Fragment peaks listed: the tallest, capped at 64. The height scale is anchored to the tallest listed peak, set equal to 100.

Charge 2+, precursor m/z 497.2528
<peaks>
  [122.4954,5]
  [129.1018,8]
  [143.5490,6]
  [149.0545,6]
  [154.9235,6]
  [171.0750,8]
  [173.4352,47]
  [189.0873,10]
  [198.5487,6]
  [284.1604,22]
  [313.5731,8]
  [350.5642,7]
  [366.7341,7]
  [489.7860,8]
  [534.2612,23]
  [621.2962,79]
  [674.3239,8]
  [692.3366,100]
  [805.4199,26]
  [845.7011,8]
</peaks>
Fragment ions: 171.0750 -> b2-H2O+ | 189.0873 -> b2+ | 284.1604 -> b3-H2O+ | 534.2612 -> y5+ | 621.2962 -> y6+ | 674.3239 -> y7-H2O+ | 692.3366 -> y7+ | 805.4199 -> y8+
Putative IDs:
1. STIASGSSQR | 0.90
Mods: none; Theoretical neutral mass: 992.4887 Da; Error: +2.4 ppm; Bond coverage: 4 of 9; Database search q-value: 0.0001; Stretches of unproven order: S1-T2, G6-R10

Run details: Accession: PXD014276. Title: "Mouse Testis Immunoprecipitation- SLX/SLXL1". Biological source: Mus musculus. Sample conditions: material: testis lysate; treatment: SLX/SLXL1 antibody immunoprecipitation. Enzyme: trypsin. For these spectra the fragmentation method was HCD.